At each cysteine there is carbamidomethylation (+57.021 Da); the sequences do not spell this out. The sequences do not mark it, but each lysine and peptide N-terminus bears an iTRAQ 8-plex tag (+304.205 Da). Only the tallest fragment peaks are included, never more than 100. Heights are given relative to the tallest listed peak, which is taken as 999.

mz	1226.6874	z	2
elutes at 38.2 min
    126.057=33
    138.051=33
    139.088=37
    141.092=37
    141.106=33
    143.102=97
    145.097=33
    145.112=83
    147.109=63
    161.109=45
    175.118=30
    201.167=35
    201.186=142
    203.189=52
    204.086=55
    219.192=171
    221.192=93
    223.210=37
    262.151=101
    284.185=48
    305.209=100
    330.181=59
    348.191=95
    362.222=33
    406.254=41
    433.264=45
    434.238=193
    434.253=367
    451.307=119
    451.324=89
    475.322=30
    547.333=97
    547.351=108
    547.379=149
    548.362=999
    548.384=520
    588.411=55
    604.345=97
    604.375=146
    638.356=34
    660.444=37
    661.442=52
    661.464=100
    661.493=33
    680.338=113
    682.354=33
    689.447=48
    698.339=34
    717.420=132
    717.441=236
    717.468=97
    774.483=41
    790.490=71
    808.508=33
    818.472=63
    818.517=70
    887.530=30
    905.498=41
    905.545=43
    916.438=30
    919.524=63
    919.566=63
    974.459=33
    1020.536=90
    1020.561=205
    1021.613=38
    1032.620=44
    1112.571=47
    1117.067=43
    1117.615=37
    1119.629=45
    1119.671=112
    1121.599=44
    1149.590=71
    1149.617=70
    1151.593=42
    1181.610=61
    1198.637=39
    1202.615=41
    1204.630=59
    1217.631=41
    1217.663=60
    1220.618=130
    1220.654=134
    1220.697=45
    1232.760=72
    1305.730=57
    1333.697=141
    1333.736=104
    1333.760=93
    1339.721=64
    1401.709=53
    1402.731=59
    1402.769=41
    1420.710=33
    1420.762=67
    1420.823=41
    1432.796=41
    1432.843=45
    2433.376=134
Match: ELGITSDEALSLEELPK (likely, 65%) / ELGITSDEALSLEEIPK (long shot, 35%)
I/L variants: identical fragment masses.
Observed mass: 2451.360 Da
Ion assignments (top candidate): y1 451.324 | y2 548.362 | y3 661.464 | y4 790.490 | y5 919.524 | y6 1032.620 | y7 1119.671 | y8 1232.760 | y10 1432.843 | b1 434.253 | b2 547.333 | b4 717.441 | b7 1020.561 | b8 1149.590 | b9 1220.618 | b10 1333.697 | b11 1420.762 | b6-H2O 887.530 | b9-H2O 1202.615 | b11-H2O 1402.731 | a1 406.254 | a4 689.447 | a8 1121.599 | precursor-H2O²⁺ 1217.663 | intact tag 305.209

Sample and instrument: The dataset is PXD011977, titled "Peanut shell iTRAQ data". Organism: Arachis hypogaea. Conditions of this sample: run type: fraction series; material: shell; extract: high-pH reversed-phase peptide fraction; itraq channels: mixed treatment conditions. Proteins were subjected to digestion with trypsin. For these measurements the instrument was TripleTOF 5600.